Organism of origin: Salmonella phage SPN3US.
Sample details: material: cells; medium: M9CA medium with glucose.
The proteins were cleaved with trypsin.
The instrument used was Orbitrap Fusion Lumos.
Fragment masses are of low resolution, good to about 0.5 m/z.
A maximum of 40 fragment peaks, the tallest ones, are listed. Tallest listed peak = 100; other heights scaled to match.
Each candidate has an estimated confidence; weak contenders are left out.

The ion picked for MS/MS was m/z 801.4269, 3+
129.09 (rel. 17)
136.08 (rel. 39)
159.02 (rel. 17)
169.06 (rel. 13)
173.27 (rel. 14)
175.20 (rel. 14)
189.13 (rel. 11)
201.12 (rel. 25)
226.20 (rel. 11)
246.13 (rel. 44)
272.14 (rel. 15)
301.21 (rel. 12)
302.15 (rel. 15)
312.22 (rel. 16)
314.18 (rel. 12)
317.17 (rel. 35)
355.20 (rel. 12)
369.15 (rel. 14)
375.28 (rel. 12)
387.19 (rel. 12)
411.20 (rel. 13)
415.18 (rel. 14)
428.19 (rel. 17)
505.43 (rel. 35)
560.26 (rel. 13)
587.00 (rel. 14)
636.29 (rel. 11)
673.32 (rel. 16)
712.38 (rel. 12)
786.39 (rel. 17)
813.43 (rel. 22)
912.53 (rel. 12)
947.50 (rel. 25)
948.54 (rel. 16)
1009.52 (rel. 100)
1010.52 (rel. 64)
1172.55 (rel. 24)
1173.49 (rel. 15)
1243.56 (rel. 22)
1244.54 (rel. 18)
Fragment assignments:
y1 +R	175.20
y3 +TV	375.28
y6 +SHL	712.38
y7 +T	813.43
y8 +V	912.53
y9 +P	1009.52
y9++	505.43
y10 +Y	1172.55
y10++	587.00
y11 +A	1243.56
b2 +MG	189.13
b3 +G	246.13
b4++ +V	173.27
b15-H2O++	786.39
a4	317.17
Y immonium	136.08
W immonium	159.02
y9 13C	1010.52
y10 13C	1173.49
y11 13C	1244.54
Best candidate: MGGVSLWDLTVAYPVTSHLTVR, 90%
Modified residues: none | Mass error: +5.2 ppm | Backbone bonds with an ion: 11 of 21 | Precursor neutral mass: 2401.259 Da